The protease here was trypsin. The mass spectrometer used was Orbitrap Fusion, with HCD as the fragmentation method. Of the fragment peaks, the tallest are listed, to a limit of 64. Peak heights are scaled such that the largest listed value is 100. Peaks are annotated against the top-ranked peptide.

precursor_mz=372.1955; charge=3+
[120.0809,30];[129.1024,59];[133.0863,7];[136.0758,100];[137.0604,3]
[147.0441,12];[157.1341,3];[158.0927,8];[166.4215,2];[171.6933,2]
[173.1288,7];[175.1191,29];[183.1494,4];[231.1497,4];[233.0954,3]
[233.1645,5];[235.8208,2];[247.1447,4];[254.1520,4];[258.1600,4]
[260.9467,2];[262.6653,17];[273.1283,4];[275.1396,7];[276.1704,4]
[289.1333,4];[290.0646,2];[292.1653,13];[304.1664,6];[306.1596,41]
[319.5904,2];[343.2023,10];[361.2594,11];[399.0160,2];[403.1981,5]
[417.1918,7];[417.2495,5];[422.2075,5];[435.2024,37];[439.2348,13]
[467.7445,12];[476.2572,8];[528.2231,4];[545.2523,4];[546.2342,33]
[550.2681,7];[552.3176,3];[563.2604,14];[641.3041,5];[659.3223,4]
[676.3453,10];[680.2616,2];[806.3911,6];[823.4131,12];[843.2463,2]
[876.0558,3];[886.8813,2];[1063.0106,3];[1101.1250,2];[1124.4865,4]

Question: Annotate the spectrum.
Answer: y1 +R 175.12 | y2 +M 306.16 | y3 +E 435.20 | y4 +Q 563.26 | y5 +L 676.35 | y6 +F 823.41 | y7++ +K 476.26 | b2 +YK 292.17 | b3 +F 439.23 | b4 +L 552.32 | y1-NH3 158.09 | y2-NH3 289.13 | y3-H2O 417.19 | y4-H2O 545.25 | y4-NH3 546.23 | y4-H2O++ 273.13 | y5-NH3 659.32 | y6-NH3 806.39 | y7-NH3++ 467.74 | b2-NH3 275.14 | b3-NH3 422.21 | internal KF 276.17 | immonium F 120.08 | immonium Y 136.08

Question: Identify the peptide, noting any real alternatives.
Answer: YKFLQEMR - 99%

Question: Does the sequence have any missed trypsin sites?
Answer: 1 found, after K2.

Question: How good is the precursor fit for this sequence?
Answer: By calculation the m/z is 372.1953, which means an error of +0.5 ppm.